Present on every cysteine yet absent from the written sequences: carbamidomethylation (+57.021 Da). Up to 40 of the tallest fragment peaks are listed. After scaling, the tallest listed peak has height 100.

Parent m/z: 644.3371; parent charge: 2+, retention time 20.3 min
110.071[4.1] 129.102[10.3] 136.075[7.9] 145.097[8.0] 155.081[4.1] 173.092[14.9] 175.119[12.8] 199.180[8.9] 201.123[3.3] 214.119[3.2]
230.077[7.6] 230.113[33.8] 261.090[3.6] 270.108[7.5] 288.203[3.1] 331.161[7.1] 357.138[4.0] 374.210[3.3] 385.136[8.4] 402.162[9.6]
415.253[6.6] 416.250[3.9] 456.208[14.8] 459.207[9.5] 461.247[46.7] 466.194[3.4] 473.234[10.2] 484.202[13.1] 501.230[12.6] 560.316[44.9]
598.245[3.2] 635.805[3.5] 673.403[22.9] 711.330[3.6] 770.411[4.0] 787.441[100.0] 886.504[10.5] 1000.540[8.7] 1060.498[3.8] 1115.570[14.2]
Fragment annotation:
175.119,y1
374.210,y3
461.247,y4
560.316,y5
673.403,y6
787.441,y7
886.504,y8
1000.540,y9
1115.570,y10
173.092,b2
402.162,b4
501.230,b5
770.411,y7-NH3
155.081,b2-H2O
270.108,b3-H2O
385.136,b4-NH3
484.202,b5-NH3
598.245,b6-NH3
711.330,b7-NH3
145.097,a2
473.234,a5
214.119,NV internal
230.077,DN internal
Rank 1: ATDNVNLVSQAR, 99%
Precursor mass error: +1.4 ppm | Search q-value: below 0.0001 | Source protein: ubiquitinyl hydrolase 1 (NEZAVI_LOCUS15261, A0A9P0HT82) | Neutral mass: 1286.660 Da

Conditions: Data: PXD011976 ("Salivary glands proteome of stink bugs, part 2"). The analysed material came from Nezara viridula. Experimental condition: material: salivary glands; sex and stage: mature female; extract: soluble protein extract, trypsin digest. Proteins were subjected to digestion with trypsin. Instrument used: Q Exactive Plus.